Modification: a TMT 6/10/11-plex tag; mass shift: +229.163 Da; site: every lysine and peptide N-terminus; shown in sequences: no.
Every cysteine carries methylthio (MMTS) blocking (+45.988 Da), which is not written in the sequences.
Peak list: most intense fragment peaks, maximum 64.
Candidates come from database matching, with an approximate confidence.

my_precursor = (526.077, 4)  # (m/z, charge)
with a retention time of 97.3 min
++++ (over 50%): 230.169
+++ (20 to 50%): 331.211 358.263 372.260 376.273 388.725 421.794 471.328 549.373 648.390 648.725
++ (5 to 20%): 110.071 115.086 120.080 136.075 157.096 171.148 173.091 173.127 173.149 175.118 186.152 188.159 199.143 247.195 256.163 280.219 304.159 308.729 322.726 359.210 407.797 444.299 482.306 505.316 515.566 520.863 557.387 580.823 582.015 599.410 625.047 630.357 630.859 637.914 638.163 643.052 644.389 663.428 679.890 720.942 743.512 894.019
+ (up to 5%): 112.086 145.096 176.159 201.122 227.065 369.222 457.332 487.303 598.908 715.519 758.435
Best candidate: KGVVVVGVEDREK (high)
Mods: only the fixed ones
Monoisotopic mass: 2100.2875 Da
Share of listed intensity explained: 65%
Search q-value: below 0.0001
Order not fixed by the main ion series: K1-G2
Ions assigned: 112.086 [imm(R-NH3)], 157.096 [int(GV)], 171.148 [int(VV-CO)], 199.143 [int(VV)], 230.169 [cleaved tag], 256.163 [int(GVV)], 322.726 [b2++], 331.211 [y3++], 358.263 [y1-H2O+], 372.260 [b3++], 376.273 [y1+], 388.725 [y4++], 421.794 [b4++], 471.328 [b5++], 487.303 [y2-H2O+], 505.316 [y2+], 520.863 [b6++], 549.373 [b7++], 580.823 [y8++], 598.908 [b8++], 599.410 [b8++ isotope], 630.357 [y9++], 630.859 [y9++ isotope], 644.389 [y3-NH3+], 663.428 [b9++], 679.890 [y10++], 715.519 [a3+], 720.942 [b10++], 743.512 [b3+], 758.435 [y4-H2O+]

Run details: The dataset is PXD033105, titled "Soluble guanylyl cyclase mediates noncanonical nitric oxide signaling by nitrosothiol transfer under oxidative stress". Organisms in this study: Mus musculus and Rattus norvegicus. Peptides were generated by digestion with trypsin. Measured on Q Exactive HF.